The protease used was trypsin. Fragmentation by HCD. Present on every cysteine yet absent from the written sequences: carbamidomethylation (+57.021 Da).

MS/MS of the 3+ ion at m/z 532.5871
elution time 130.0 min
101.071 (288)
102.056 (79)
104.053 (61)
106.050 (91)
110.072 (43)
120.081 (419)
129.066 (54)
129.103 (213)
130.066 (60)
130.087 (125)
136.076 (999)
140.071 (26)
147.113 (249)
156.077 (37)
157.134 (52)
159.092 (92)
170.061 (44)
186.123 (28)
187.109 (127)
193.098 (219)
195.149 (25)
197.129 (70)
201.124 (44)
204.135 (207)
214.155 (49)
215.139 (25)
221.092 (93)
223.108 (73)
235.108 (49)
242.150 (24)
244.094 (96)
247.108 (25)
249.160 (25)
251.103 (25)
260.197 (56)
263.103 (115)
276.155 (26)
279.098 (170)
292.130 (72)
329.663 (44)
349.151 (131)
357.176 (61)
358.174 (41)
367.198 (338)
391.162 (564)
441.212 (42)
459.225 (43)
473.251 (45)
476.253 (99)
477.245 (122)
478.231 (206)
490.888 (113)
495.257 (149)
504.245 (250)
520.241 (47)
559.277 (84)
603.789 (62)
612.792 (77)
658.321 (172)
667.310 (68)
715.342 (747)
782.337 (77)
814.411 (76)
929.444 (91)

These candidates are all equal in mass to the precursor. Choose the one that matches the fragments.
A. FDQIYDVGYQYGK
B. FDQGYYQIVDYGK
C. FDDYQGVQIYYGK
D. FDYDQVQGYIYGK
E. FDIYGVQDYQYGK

Selected: A, FDQIYDVGYQYGK.

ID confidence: high, 99%
Ion assignments: 101.071 (imm. Q), 120.081 (imm. F), 129.103 (y1-H2O), 130.087 (y1-NH3), 136.076 (imm. Y), 147.113 (y1), 186.123 (y2-H2O), 187.109 (y2-NH3), 193.098 (int GY-CO), 204.135 (y2), 214.155 (int QI-CO), 221.092 (int GY), 235.108 (a2), 242.150 (int QI), 244.094 (int DQ), 251.103 (int YD-CO), 263.103 (b2), 279.098 (int YD), 292.130 (int YQ), 329.663 (y5^2), 349.151 (int GYQ), 357.176 (int DQI), 358.174 (y6^2), 367.198 (y3), 391.162 (b3), 476.253 (a4), 477.245 (y4-H2O), 478.231 (y4-NH3), 495.257 (y4), 504.245 (b4), 520.241 (int DQIY), 658.321 (y5), 667.310 (b5), 715.342 (y6), 782.337 (b6), 814.411 (y7), 929.444 (y8)